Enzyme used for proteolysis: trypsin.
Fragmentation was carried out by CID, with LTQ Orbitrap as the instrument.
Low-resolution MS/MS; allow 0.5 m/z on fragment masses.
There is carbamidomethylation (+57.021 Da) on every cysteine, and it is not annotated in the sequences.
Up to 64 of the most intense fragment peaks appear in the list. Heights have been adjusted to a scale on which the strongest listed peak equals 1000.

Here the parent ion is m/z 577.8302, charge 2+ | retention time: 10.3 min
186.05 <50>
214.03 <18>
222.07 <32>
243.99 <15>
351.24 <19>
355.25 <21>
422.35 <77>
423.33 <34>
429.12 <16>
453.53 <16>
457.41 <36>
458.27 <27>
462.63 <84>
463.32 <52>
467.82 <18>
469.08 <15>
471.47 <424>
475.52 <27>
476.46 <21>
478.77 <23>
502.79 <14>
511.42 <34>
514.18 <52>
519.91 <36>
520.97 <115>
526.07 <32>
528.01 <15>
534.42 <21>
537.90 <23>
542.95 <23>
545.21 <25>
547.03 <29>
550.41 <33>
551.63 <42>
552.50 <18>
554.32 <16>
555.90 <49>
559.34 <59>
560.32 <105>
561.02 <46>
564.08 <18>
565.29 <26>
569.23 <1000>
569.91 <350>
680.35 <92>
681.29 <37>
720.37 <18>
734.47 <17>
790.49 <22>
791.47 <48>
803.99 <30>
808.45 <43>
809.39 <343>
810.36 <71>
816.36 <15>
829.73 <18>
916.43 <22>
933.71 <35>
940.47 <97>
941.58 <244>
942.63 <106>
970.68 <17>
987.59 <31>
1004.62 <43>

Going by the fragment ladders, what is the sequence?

The neutral mass is 1153.646 Da for the 2+ precursor at m/z 577.8302.

y ions, from the C-terminus, starting at water plus a proton (19.018):
y ion 222.07: +203.05 = a stretch that the mass alone does not identify
y ion 422.35: +200.28 = a gap, perhaps A + E, or L/I + S, or T + V
y ion 680.35: +258.00 = tentatively E + E
y ion 809.39: +129.04 = E
y ion 941.58: +132.19 = a stretch that the mass alone does not identify
From: last y ion; to: whole peptide (MH+); difference: 213.07 = a gap, perhaps G + R, or N + V

b ions read from the N-terminal end; the starting point is a proton (1.007):
b ion 475.52: +474.51 = a stretch that the mass alone does not identify
b ion 933.71: +458.19 = a stretch that the mass alone does not identify
b ion 1004.62: +70.91 = A
From: last b ion; to: whole peptide (MH+ - H2O); difference: 132.02 = a stretch that the mass alone does not identify

These singly charged ions give only part of the sequence: <gap 213.07><gap 132.19>E<gap 258.00><gap 200.28>A<gap 132.02>.

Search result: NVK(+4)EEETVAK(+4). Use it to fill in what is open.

213.07: NV, 213.111 by calculation
132.19: K(+4), 132.120 by calculation
258.00: EE, 258.085 by calculation
200.28: TV, 200.116 by calculation
132.02: K(+4), 132.120 by calculation
Its calculated mass is 1153.643 Da, and the precursor gives 1153.646.

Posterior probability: 99%
Assignments:
a2: 186.05
y2: 222.07
y4: 422.35
b4-H2O: 457.41
y8-H2O 2+: 462.63
y8 2+: 471.47
b4: 475.52
y9 2+: 520.97
y5-NH3: 534.42
prec-H2O 2+: 569.23
y6: 680.35
y6 isotope: 681.29
y7-H2O: 791.47
y7: 809.39
y7 isotope: 810.36
b8-NH3: 916.43
b8: 933.71
y8: 941.58
y8 isotope: 942.63
b9-NH3: 987.59
b9: 1004.62